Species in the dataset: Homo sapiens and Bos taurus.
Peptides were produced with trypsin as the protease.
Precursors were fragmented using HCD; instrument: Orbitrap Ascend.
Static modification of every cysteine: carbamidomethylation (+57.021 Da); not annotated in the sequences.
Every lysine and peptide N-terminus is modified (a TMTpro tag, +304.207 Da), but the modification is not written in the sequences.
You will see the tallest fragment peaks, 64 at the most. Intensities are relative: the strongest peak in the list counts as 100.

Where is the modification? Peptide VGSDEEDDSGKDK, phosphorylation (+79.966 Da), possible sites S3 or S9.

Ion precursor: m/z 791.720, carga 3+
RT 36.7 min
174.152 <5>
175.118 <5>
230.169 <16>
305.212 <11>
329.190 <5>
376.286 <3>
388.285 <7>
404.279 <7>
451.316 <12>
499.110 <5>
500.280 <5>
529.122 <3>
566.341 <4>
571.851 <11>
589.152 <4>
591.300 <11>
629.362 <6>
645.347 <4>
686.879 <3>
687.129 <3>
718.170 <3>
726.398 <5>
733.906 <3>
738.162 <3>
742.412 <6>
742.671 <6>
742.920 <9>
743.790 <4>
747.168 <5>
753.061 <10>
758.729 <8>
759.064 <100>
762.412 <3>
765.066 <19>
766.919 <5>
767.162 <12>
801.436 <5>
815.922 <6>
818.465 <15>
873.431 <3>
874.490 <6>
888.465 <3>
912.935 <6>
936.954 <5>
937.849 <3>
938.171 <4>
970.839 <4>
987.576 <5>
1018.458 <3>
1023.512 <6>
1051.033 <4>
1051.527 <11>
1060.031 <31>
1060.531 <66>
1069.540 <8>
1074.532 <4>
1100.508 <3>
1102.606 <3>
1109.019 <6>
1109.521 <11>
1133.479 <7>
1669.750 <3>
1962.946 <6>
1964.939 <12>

The modification must be on S3, not on S9, to fit y5^2+ at 571.851, y6^2+ at 629.362 and y9^2+ at 815.922. The position is S3, as in VGS[Phospho]DEEDDSGKDK.

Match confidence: almost certain
Fragment annotation: cleaved tag 305.212, a1 376.286, b1 404.279, y1 451.316, y2 566.341, y5^2+ 571.851, y6^2+ 629.362, b4-H3PO4 645.347, y7^2+ 686.879, p-H3PO4^3+ 759.064, y9^2+ 815.922, y10^2+ 873.431, b12-H3PO4^2+ 912.935, b7-H3PO4 1018.458, b8-H3PO4 1133.479